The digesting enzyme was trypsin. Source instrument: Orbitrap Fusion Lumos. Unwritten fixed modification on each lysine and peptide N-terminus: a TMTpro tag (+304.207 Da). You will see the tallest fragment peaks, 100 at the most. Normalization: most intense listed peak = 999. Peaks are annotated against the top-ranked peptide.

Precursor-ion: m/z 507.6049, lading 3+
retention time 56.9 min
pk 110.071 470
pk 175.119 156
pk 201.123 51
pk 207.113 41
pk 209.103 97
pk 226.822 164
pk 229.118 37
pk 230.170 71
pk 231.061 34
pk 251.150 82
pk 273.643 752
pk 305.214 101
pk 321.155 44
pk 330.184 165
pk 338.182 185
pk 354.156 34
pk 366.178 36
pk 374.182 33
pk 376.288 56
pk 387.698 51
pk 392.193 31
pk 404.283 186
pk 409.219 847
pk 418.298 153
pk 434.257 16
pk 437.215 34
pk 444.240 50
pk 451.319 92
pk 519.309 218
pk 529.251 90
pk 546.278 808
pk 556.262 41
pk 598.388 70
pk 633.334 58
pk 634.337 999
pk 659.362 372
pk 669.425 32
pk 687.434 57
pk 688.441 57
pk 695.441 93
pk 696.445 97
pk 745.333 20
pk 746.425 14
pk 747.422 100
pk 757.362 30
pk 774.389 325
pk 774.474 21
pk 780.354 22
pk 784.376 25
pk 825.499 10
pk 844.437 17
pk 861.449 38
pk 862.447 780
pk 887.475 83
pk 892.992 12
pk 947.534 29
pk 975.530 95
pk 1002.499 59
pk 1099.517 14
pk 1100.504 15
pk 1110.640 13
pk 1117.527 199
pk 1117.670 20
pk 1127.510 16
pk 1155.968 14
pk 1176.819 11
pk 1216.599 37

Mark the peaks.
175.119: y1 | 338.182: y2 | 409.219: y3 | 546.278: y4 | 273.643: y4^2 | 659.362: y5 | 330.184: y5^2 | 774.389: y6 | 387.698: y6^2 | 887.475: y7 | 444.240: y7^2 | 1002.499: y8 | 1117.527: y9 | 404.283: b1 | 519.309: b2 | 634.337: b3 | 747.422: b4 | 862.447: b5 | 975.530: b6 | 321.155: y2-NH3 | 392.193: y3-NH3 | 529.251: y4-NH3 | 757.362: y6-NH3 | 1099.517: y9-H2O | 1100.504: y9-NH3 | 844.437: b5-H2O | 376.288: a1 | 947.534: a6 | 201.123: int. DL-CO | 209.103: int. HA | 229.118: int. DL | 231.061: int. DD | 251.150: int. IH | 366.178: int. DIH | 437.215: int. DIHA | 110.071: H immonium | 305.214: cleaved tag

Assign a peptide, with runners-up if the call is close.
VDDLDIHAYR
ID confidence: 0.99

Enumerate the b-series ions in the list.
b1, b2, b3, b4, b5 and b6.

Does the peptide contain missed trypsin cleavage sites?
No missed sites.